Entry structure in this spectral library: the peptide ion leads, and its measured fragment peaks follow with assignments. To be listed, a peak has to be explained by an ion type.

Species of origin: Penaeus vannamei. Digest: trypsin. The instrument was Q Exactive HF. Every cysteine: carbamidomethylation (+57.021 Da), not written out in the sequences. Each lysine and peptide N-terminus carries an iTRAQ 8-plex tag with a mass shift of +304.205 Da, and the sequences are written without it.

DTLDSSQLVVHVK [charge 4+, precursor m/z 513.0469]
```text
[451.314,100.0] "y1"
[110.071,74.0] "imm(H)"
[521.281,68.0] "b2"
[420.234,59.4] "b1"
[503.271,34.2] "b2-18"
[550.382,34.1] "y2"
[687.442,30.2] "y3"
[305.208,27.9] "cleaved tag"
[344.223,25.5] "y3^2"
[786.510,19.3] "y4"
```
Estimated confidence: very strong, 99%

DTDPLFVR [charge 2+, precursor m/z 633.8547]
```text
[631.393,100.0] "y5"
[636.313,45.2] "b3"
[175.119,28.5] "y1"
[420.238,19.8] "b1"
[847.468,8.5] "y7"
[846.444,6.1] "b5"
[211.144,6.0] "internal PL"
[358.214,5.9] "internal PLF"
[614.369,4.7] "y5-17"
[404.226,4.0] "y3-17"
[183.149,4.0] "internal PL-28"
[158.095,3.9] "y1-17"
[257.161,3.7] "y2-17"
[993.522,3.2] "b6"
[421.248,3.1] "y3"
[521.285,2.9] "b2"
```
Estimated confidence: very strong, 99%